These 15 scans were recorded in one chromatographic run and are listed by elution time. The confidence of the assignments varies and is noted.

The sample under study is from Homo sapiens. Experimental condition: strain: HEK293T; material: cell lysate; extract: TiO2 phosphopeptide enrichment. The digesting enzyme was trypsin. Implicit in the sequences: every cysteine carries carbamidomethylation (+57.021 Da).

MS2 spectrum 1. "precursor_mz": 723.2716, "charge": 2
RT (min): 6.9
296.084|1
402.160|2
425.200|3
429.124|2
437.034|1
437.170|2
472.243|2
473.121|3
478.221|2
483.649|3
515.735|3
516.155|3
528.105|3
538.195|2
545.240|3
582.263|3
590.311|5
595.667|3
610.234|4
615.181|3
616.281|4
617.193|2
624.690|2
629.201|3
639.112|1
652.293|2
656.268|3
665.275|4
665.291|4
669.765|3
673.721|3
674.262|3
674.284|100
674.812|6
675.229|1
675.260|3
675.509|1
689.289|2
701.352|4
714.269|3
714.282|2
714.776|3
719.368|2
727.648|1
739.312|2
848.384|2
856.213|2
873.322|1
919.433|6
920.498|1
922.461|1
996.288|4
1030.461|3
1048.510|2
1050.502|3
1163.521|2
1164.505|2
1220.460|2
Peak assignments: 590.311: y5, 719.368: y6 +E, 848.384: y7 +E, 919.433: y8 +A, 1163.521: y10 +DE, 582.263: y10(2+), 856.213: b7, 701.352: y6-18, 1030.461: y9-18, 515.735: y9-18(2+), 429.124: b4-98, 629.201: b6-98, 674.284: parent-98(2+), 714.269: parent-18(2+), 714.776: parent-18(2+) iso1
Best hit: S(+79.97)DDEAEEEKGEK, 0.60

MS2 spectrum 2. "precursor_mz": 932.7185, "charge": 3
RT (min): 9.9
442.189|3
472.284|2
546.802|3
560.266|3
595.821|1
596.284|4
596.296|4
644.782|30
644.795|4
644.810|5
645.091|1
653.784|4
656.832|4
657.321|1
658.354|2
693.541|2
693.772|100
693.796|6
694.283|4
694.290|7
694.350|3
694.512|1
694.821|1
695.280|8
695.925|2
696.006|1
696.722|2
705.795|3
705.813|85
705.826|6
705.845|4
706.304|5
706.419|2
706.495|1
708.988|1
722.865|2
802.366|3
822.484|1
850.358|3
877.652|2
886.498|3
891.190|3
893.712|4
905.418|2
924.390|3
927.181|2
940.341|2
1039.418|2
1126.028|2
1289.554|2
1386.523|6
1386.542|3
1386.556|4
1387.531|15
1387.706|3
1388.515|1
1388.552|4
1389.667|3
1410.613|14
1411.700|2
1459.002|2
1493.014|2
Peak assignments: none made
Best hit: no reliable match

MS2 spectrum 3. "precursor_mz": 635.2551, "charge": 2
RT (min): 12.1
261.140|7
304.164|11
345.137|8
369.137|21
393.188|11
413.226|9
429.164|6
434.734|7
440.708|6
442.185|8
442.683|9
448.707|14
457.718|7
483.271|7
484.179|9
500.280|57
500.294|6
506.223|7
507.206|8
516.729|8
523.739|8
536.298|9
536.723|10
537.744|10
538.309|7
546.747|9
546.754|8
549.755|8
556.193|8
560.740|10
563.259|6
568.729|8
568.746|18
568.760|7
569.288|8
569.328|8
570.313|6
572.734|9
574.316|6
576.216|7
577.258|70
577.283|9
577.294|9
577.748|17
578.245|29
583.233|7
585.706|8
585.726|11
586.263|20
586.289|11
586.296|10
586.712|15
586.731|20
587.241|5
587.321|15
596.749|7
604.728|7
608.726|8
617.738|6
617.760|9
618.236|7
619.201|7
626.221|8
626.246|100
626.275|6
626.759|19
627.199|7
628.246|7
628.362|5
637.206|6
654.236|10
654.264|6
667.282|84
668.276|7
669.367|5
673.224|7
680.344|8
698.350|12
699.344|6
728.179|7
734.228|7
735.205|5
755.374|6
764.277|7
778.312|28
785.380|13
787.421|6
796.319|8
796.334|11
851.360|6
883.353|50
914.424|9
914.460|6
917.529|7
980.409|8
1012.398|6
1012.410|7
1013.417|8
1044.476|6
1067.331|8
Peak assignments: 304.164: y2 +ER, 500.280: y4 +PV, 667.282: y5 +S(+79.97), 796.319: y6 +E, 883.353: y7 +S, 442.185: y7(2+), 1012.398: y8 +E, 698.350: y6-98, 778.312: y6-18, 785.380: y7-98, 393.188: y7-98(2+), 914.424: y8-98, 457.718: y8-98(2+), 369.137: b3-18, 586.263: parent-98(2+), 626.246: parent-18(2+), 442.683: y7(2+) iso1
Best hit: QEESES(+79.97)PVER, 0.98

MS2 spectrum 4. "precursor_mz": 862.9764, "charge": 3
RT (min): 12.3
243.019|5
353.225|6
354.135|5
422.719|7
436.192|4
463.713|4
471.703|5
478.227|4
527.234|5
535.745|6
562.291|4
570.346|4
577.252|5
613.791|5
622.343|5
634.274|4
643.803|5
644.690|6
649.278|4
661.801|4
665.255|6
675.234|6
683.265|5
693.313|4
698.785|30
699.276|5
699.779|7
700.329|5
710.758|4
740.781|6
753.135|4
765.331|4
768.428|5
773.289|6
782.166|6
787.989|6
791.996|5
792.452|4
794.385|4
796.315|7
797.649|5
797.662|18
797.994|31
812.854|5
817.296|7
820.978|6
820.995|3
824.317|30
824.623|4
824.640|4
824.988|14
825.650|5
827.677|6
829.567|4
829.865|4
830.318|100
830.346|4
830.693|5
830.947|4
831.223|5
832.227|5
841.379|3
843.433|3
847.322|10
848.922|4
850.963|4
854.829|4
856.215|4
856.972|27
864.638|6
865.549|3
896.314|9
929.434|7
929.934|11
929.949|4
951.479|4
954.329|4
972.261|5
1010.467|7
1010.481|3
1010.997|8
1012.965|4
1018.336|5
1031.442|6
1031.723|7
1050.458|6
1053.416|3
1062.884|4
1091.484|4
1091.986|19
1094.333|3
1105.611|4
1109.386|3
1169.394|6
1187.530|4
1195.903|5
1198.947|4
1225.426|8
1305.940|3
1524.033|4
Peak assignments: 436.192: y8(2+), 471.703: y9(2+) +A, 535.745: y10(2+) +Q, 683.265: y12(2+) +QS(+79.97), 740.781: y13(2+) +D, 896.314: y16(2+) +GSS(+79.97), 1018.336: y18(2+) +ED, 1225.426: y22(2+), 796.315: b7, 422.719: y9-98(2+), 527.234: y10-17(2+), 634.274: y12-98(2+), 847.322: y16-98(2+), 830.318: parent-98(3+), 856.972: parent-18(3+)
Best hit: HLDGEEDGSS(+79.97)DQS(+79.97)QAS(+79.97)GTTGGRR, 0.20 / HLDGEEDGS(+79.97)SDQS(+79.97)QAS(+79.97)GTTGGRR, 0.20 / HLDGEEDGSS(+79.97)DQS(+79.97)QASGT(+79.97)TGGRR, 0.05 / HLDGEEDGSS(+79.97)DQS(+79.97)QASGTT(+79.97)GGRR, 0.05
The fragments leave the site open.

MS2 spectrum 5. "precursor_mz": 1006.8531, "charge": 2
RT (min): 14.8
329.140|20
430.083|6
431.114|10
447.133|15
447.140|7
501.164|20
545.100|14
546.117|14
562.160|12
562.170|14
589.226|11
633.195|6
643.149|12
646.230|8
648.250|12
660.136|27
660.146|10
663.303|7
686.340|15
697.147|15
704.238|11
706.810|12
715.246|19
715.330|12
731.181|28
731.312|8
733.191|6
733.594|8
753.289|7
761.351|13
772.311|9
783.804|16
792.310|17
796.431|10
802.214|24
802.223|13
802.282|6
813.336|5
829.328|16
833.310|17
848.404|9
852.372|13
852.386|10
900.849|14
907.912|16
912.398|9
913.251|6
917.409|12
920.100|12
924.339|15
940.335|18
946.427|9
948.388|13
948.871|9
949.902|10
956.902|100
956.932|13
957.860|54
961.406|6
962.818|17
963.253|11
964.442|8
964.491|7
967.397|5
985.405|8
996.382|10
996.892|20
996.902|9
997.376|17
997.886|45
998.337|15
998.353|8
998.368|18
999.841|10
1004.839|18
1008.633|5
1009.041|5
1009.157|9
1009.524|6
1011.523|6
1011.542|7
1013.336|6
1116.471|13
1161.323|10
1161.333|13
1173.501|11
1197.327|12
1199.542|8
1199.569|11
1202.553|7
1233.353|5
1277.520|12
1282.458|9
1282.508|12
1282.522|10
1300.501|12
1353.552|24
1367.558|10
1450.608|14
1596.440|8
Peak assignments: 430.083: y3 +T(+79.97)DD, 660.136: y5 +DD, 731.181: y6 +A, 802.214: y7 +A, 1161.323: y10 +DDE, 852.386: b8, 967.397: b9 +D, 1282.522: b12 +DEA, 1353.552: b13 +A, 792.310: b15(2+) +DD, 940.335: b17(2+) +T(+79.97)D, 447.133: y4-98, 562.160: y5-98, 633.195: y6-98, 704.238: y7-98, 913.251: y8-18, 783.804: b15-17(2+), 957.860: parent-98(2+), 998.337: parent-17(2+)
Best hit: LHSAEQDADDEAADDT(+79.97)DD, 0.80

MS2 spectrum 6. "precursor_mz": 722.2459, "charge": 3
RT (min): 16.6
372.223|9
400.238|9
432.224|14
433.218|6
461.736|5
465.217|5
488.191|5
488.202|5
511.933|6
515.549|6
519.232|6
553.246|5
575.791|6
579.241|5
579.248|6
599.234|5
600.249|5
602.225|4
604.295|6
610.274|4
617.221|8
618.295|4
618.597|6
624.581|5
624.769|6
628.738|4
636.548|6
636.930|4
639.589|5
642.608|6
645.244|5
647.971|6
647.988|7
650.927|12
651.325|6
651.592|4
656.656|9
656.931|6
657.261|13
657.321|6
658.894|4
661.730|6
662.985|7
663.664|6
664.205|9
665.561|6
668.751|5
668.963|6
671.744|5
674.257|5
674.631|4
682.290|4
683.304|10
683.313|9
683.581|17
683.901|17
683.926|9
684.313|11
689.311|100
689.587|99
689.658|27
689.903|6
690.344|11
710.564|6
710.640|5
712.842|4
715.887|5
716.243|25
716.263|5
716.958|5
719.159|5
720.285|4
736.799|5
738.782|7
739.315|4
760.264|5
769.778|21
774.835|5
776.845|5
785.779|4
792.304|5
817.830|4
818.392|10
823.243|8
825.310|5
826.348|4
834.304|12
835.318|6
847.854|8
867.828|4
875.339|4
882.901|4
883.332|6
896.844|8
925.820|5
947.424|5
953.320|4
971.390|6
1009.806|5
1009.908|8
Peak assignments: 432.224: y4, 823.243: y7 +GS(+79.97)S(+79.97), 664.205: y11(2+), 785.779: y13(2+) +SR, 834.304: y14(2+) +P, 953.320: y16(2+) +GT(+79.97), 683.901: y18(3+) +GS, 488.191: b9(2+), 671.744: b12(2+) +S(+79.97)LS, 1009.806: b18(2+), 736.799: y13-98(2+), 825.310: y14-18(2+), 579.241: b11-98(2+), 689.587: parent-98(3+), 716.243: parent-18(3+), 645.244: int(PSRHS(+79.97))
Best hit: DGSGT(+79.97)PSRHS(+79.97)LSGS(+79.97)S(+79.97)PGMK, 0.40 / DGSGT(+79.97)PSRHSLS(+79.97)GS(+79.97)S(+79.97)PGMK, 0.15 / DGS(+79.97)GTPSRHS(+79.97)LSGS(+79.97)S(+79.97)PGMK, 0.05 / DGSGT(+79.97)PS(+79.97)RHSLSGS(+79.97)S(+79.97)PGMK, 0.05
The fragments leave the site open.

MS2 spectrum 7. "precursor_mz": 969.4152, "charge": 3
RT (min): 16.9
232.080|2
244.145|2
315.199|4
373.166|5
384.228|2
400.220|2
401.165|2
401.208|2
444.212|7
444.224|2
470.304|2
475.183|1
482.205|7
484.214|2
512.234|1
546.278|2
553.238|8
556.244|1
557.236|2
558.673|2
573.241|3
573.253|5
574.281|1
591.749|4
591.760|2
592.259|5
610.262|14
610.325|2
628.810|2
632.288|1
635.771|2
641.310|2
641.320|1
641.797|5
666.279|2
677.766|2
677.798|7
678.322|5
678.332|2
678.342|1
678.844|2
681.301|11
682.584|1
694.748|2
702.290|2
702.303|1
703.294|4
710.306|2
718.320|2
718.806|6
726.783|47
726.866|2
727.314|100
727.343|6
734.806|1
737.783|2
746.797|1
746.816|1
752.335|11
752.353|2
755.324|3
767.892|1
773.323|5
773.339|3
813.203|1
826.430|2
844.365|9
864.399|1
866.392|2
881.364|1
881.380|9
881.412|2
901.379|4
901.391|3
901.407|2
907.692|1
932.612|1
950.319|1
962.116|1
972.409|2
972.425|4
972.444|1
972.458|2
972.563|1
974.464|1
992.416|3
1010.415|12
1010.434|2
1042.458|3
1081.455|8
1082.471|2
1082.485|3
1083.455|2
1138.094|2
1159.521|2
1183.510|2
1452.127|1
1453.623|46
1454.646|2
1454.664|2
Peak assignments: 557.236: y5, 866.392: y16(2+), 444.212: b4, 881.380: b8, 1010.415: b9 +E, 1454.664: y14-18, 992.416: b9-18
Best hit: VNTEDHQGEYVCEALNDSGKTATS(+79.97)AK isolated at M+2, 0.40 / VNTEDHQGEYVCEALNDSGKTAT(+79.97)SAK isolated at M+2, 0.15
The fragments leave the site open.

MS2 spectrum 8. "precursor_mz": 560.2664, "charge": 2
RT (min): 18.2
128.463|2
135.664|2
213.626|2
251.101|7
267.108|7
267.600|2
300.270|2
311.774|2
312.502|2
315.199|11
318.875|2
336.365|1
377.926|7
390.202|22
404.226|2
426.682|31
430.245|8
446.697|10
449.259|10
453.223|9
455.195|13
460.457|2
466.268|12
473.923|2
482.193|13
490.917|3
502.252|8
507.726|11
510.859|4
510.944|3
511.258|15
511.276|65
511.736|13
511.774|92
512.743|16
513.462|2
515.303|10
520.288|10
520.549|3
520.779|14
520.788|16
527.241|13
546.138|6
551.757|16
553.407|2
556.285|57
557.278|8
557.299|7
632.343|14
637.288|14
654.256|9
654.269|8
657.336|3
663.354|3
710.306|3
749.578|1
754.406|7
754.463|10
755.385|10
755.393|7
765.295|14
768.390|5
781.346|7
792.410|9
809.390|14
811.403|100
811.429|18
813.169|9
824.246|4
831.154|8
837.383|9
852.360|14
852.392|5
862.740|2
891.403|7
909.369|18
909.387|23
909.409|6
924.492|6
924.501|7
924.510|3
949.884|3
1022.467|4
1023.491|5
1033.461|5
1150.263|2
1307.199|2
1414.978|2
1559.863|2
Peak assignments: 390.202: y3 +QSR, 654.256: y5 +PS(+79.97), 852.360: y7 +PT, 426.682: y7(2+), 909.387: y8 +G, 455.195: y8(2+), 1022.467: y9 +L, 511.736: y9(2+), 466.268: b5, 556.285: y5-98, 657.336: y6-98, 811.403: y8-98, 924.492: y9-98, 632.343: b7-98, 511.276: parent-98(2+), 551.757: parent-17(2+)
Best hit: PLGPTPS(+79.97)QSR, 0.55 / PLGPTPSQS(+79.97)R, 0.40
The fragments leave the site open.

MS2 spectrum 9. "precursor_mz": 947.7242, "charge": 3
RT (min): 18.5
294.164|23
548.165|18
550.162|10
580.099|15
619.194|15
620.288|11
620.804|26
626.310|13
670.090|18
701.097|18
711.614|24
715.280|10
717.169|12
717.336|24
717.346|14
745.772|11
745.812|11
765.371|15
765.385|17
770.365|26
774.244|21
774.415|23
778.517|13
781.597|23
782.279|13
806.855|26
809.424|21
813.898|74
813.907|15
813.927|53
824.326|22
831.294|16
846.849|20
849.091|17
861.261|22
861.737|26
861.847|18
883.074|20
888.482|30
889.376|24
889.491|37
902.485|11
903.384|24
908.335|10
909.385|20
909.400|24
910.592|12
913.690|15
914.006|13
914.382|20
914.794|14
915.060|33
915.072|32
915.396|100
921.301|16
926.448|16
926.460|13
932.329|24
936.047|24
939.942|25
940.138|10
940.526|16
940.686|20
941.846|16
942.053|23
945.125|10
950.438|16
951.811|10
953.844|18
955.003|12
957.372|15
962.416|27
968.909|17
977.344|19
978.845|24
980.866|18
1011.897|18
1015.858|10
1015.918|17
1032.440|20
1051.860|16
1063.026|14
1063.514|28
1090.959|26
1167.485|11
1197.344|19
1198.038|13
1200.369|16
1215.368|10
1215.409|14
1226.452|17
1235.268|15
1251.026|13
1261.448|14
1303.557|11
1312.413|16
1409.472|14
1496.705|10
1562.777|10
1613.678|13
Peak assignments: 765.371: y13(2+), 813.898: y14(2+) +P, 550.162: b5, 717.169: b6 +S(+79.97), 1215.368: b11, 1312.413: b12 +P, 1409.472: b13 +P, 619.194: b6-98, 1197.344: b11-18, 915.060: parent-98(3+), 942.053: parent-17(3+), 915.396: parent-98(3+) iso1
Best hit: S(+79.97)HSGTS(+79.97)PDNTAPPPPPPRPQPS(+79.97)HSR, 0.25 / S(+79.97)HSGTS(+79.97)PDNTAPPPPPPRPQPSHS(+79.97)R, 0.15 / SHS(+79.97)GTS(+79.97)PDNTAPPPPPPRPQPS(+79.97)HSR, 0.05
The fragments leave the site open.

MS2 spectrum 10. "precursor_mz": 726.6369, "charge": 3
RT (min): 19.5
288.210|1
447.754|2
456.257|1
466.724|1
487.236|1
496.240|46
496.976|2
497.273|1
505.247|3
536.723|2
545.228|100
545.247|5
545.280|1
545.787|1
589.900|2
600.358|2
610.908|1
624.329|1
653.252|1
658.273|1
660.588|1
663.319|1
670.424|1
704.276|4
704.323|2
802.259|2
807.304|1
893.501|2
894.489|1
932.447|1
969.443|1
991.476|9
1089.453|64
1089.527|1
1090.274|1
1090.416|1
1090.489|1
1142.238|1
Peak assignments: none made
Best hit: unidentified

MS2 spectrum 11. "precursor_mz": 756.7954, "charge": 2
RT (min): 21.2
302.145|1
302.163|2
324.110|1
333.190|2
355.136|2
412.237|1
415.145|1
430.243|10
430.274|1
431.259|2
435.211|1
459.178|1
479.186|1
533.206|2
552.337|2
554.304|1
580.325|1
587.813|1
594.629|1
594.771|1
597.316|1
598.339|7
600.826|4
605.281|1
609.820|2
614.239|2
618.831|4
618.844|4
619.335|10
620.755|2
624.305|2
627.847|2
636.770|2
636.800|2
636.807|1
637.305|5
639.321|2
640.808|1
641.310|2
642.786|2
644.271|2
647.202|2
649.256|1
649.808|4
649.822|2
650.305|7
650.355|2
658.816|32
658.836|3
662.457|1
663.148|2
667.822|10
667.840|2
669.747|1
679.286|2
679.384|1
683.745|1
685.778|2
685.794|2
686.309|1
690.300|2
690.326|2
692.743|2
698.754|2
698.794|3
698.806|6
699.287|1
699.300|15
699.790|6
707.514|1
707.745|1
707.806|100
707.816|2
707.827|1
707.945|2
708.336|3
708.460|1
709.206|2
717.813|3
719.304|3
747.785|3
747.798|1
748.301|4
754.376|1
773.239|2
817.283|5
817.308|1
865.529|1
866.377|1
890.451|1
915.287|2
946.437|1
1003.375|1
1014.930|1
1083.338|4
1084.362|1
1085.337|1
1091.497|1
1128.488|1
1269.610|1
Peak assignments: 333.190: y2 +WK, 430.243: y3 +P, 598.339: y5 +PA, 866.377: y7 +TS(+79.97), 324.110: b2 +S(+79.97)R, 647.202: b4 +S(+79.97)R, 1083.338: b8, 683.745: b10(2+) +PW, 748.301: y6-17, 1091.497: y9-98, 624.305: y10-98(2+), 817.283: b6-98, 707.806: parent-98(2+), 747.785: parent-18(2+)
Best hit: S(+79.97)RS(+79.97)RTS(+79.97)PAPWK, 0.70

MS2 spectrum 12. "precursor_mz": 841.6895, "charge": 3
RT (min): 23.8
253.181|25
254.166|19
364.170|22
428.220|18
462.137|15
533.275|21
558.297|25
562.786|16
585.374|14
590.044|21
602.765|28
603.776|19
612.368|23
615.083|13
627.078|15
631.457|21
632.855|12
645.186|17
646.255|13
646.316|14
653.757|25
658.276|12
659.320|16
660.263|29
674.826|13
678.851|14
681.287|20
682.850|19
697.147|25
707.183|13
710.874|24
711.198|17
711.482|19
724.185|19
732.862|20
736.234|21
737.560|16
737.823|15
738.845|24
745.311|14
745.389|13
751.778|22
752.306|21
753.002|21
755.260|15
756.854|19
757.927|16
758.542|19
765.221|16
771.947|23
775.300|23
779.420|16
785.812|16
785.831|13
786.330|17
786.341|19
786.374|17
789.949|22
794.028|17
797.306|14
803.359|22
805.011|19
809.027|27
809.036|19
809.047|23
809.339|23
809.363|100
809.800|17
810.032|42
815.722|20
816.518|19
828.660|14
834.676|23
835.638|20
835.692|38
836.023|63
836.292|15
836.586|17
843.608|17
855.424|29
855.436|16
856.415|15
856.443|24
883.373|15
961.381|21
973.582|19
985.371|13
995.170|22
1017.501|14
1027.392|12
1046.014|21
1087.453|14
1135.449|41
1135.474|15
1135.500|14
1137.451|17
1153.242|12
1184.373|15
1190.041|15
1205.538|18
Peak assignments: 558.297: y5, 855.436: y8 +PAE, 428.220: y8(2+), 602.765: y11(2+) +PAT(+79.97), 659.320: y12(2+) +L, 1135.449: y20(2+), 254.166: b2 +RP, 660.263: b11(2+), 678.851: y13-98(2+), 658.276: b6-18, 745.311: b7-98, 785.831: b14-98(2+), 809.027: parent-98(3+), 835.692: parent-18(3+), 836.023: parent-17(3+), 786.330: b14-98(2+) iso1
Best hit: RPAS(+79.97)PSS(+79.97)PEHLPAT(+79.97)PAESPAQR, 0.10 / RPAS(+79.97)PS(+79.97)SPEHLPAT(+79.97)PAESPAQR, 0.10 / RPASPS(+79.97)S(+79.97)PEHLPAT(+79.97)PAESPAQR, 0.05
The fragments leave the site open.

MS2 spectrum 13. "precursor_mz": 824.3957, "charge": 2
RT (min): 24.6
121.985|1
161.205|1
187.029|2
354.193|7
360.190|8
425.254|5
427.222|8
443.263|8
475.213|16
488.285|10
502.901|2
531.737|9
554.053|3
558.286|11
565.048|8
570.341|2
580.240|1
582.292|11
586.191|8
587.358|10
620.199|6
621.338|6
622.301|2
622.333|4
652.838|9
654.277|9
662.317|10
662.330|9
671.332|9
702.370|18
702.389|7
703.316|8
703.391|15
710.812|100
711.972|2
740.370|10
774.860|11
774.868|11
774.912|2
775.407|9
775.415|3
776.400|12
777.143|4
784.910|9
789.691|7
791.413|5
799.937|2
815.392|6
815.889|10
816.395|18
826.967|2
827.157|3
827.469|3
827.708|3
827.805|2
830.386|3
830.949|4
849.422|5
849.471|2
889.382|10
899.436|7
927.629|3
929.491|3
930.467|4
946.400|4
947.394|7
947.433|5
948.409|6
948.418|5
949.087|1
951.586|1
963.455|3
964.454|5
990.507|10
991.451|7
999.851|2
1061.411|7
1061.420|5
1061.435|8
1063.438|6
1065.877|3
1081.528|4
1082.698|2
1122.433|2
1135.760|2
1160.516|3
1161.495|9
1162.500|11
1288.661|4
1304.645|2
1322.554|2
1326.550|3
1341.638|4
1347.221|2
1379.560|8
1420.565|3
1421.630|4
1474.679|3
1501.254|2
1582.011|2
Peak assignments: 621.338: y5, 889.382: y7 +T(+79.97)S, 946.400: y8 +G, 1061.435: y9 +N(+0.98), 1160.516: y10 +V, 710.812: y12(2+) +PY, 774.860: y13(2+) +K, 488.285: b4, 587.358: b5 +V, 702.389: b6 +N(+0.98), 791.413: y7-98, 963.455: y9-98, 1288.661: b12-98, 775.407: parent-98(2+), 815.392: parent-18(2+), 815.889: parent-17(2+), 360.190: int(PYV), 816.395: parent-17(2+) iso1
Best hit: VKPYVN(+0.98)GT(+79.97)SPVYSR, 0.35

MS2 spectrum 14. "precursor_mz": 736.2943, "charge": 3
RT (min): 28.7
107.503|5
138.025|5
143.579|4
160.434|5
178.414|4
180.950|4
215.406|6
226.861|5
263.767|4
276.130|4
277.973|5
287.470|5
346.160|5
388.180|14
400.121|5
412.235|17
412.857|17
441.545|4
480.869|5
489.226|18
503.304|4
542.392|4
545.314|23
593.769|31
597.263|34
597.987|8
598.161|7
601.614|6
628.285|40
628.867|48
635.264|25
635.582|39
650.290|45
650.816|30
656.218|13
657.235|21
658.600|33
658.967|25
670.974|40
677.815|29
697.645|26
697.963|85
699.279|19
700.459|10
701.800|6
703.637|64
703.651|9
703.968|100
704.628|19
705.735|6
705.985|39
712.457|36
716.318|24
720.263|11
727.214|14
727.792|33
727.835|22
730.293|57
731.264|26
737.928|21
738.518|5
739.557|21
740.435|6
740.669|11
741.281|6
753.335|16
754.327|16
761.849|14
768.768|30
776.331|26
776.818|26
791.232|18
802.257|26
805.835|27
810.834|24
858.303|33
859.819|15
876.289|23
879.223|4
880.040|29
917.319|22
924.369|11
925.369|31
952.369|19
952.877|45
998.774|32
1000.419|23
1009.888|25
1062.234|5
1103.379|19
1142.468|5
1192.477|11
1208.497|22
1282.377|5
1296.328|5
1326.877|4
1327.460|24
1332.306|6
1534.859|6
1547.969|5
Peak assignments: none made
Best hit: no reliable match

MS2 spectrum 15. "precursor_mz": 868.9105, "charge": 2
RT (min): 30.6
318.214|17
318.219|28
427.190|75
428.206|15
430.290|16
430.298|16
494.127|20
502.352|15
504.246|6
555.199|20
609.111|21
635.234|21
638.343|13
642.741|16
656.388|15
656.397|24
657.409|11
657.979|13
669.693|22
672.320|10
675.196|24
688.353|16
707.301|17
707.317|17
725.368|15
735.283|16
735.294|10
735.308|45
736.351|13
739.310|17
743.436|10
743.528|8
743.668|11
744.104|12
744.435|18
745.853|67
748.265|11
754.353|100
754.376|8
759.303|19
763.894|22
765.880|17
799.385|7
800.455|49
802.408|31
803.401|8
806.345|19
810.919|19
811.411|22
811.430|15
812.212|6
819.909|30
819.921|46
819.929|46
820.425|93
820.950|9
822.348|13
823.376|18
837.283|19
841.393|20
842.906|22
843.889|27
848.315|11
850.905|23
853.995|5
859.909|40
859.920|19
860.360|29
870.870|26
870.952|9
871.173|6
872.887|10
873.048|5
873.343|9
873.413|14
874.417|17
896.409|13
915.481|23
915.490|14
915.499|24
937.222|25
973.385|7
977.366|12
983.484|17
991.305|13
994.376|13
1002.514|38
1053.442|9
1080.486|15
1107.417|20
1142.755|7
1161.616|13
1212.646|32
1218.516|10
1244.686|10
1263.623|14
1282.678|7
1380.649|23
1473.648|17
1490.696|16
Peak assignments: 430.298: y4, 656.397: y6 +PE, 743.436: y7 +S, 800.455: y8 +G, 915.481: y9 +N(+0.98), 1002.514: y10 +S, 1212.646: y12 +PI, 735.308: b6, 822.348: b7 +S, 994.376: b9 +N(+0.98)G, 1282.678: y13-17, 427.190: b4-98, 896.409: b9-98, 977.366: b9-17, 1080.486: b11-98, 707.317: a6, 819.921: parent-98(2+), 859.909: parent-18(2+)
Best hit: T(+79.97)QQSPISN(+0.98)GSPELGIK, 0.55